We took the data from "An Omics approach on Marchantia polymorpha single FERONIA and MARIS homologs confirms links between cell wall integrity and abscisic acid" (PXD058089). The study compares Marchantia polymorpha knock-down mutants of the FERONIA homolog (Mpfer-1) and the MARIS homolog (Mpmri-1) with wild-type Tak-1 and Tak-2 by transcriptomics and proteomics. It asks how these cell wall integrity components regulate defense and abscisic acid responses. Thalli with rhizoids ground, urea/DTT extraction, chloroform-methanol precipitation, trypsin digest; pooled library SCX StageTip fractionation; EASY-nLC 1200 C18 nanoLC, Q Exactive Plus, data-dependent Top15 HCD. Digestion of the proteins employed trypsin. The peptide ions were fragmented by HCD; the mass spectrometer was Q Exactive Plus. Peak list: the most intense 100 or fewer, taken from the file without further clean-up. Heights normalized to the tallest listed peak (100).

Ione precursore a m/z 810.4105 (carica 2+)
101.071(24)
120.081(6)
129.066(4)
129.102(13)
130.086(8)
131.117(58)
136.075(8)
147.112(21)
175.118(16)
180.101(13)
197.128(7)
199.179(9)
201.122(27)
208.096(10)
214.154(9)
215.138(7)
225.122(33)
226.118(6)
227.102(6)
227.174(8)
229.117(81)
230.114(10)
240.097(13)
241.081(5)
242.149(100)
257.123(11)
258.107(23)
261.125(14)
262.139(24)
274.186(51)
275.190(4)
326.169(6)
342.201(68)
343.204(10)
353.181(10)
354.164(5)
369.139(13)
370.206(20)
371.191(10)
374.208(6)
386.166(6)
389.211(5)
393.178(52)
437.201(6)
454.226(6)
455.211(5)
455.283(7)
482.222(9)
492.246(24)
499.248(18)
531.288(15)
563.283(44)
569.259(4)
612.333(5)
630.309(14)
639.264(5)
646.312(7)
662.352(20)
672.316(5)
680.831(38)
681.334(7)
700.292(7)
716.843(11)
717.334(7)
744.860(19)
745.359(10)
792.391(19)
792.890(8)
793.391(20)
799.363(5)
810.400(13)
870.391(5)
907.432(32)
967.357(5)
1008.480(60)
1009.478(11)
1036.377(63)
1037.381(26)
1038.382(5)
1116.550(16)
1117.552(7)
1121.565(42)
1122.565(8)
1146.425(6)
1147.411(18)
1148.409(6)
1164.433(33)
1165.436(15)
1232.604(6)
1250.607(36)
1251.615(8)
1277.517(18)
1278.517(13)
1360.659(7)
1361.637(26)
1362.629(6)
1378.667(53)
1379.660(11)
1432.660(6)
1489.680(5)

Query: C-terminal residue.
Residue: lysine (K).

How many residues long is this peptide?
It contains 14 residues.

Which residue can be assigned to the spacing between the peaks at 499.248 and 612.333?
The gap equals 113.085 and corresponds to leucine or isoleucine (L/I), which has a residue mass of 113.084.

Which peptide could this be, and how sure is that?
LQQELTNMVAVMDK
ID confidence: 99%

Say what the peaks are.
{"101.071": "imm(Q)", "129.102": "y1-H2O", "130.086": "y1-NH3", "147.112": "y1", "197.128": "int LT-H2O", "214.154": "a2", "215.138": "int LT", "225.122": "b2-NH3", "230.114": "int QE-CO", "240.097": "int QE-H2O", "242.149": "b2", "257.123": "int QQ", "258.107": "int QE", "262.139": "y2", "353.181": "b3-NH3", "370.206": "b3", "371.191": "int QEL", "386.166": "int QQE", "393.178": "y3", "482.222": "b4-NH3", "492.246": "y4", "499.248": "b4", "563.283": "y5", "612.333": "b5", "662.352": "y6", "680.831": "y12-H2O^2", "681.334": "y12-H2O^2 iso1", "744.860": "y13-H2O^2", "745.359": "y13-H2O^2 iso1", "793.391": "y7", "907.432": "y8", "1008.480": "y9", "1009.478": "y9 iso1", "1121.565": "y10", "1122.565": "y10 iso1", "1232.604": "y11-H2O", "1250.607": "y11", "1251.615": "y11 iso1", "1360.659": "y12-H2O", "1361.637": "y12-NH3", "1362.629": "y12-NH3 iso1", "1378.667": "y12", "1379.660": "y12 iso1"}

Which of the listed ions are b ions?
b2, b3, b4 and b5.

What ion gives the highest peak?
Identity of m/z 242.149: b2 - the first 2 residues (LQ), charge 1+.

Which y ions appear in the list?
y1, y2, y3, y4, y5, y6, y7, y8, y9, y10, y11 and y12.